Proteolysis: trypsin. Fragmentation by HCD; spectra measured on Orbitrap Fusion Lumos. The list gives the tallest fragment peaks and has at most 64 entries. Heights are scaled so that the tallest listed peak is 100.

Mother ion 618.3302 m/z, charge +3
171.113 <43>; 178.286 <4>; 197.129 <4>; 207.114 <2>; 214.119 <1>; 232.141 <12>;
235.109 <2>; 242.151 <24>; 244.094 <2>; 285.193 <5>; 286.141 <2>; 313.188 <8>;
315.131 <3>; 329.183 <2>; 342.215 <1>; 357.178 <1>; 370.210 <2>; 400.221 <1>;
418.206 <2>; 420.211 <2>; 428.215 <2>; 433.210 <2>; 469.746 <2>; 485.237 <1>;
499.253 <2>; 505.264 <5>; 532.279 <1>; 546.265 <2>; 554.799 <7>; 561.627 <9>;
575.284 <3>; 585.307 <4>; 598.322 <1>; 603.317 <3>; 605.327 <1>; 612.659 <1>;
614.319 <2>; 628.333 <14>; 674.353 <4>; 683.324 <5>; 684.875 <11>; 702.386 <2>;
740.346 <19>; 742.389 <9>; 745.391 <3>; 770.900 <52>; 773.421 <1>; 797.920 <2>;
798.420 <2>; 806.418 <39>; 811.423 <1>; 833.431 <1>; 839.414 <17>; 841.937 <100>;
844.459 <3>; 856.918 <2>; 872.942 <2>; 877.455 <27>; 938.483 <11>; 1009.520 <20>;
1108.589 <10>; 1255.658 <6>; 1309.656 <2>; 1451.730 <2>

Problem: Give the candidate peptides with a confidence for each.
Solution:
1. VAAAGDLFVAVVGHQADGR	near certain

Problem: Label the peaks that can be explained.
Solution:
m/z 232.141: y2
m/z 418.206: y4
m/z 546.265: y5
m/z 683.324: y6
m/z 740.346: y7
m/z 839.414: y8
m/z 420.211: y8 2+
m/z 938.483: y9
m/z 469.746: y9 2+
m/z 1009.520: y10
m/z 505.264: y10 2+
m/z 1108.589: y11
m/z 554.799: y11 2+
m/z 1255.658: y12
m/z 628.333: y12 2+
m/z 684.875: y13 2+
m/z 742.389: y14 2+
m/z 770.900: y15 2+
m/z 806.418: y16 2+
m/z 841.937: y17 2+
m/z 561.627: y17 3+
m/z 877.455: y18 2+
m/z 585.307: y18 3+
m/z 171.113: b2
m/z 242.151: b3
m/z 313.188: b4
m/z 370.210: b5
m/z 485.237: b6
m/z 598.322: b7
m/z 745.391: b8
m/z 844.459: b9
m/z 811.423: b17 2+
m/z 833.431: y17-NH3 2+
m/z 285.193: a4
m/z 342.215: a5
m/z 612.659: precursor-NH3 3+
m/z 214.119: int(AAA)
m/z 244.094: int(AGD)
m/z 286.141: int(GDL)
m/z 315.131: int(QAD)
m/z 357.178: int(AGDL)
m/z 433.210: int(GDLF)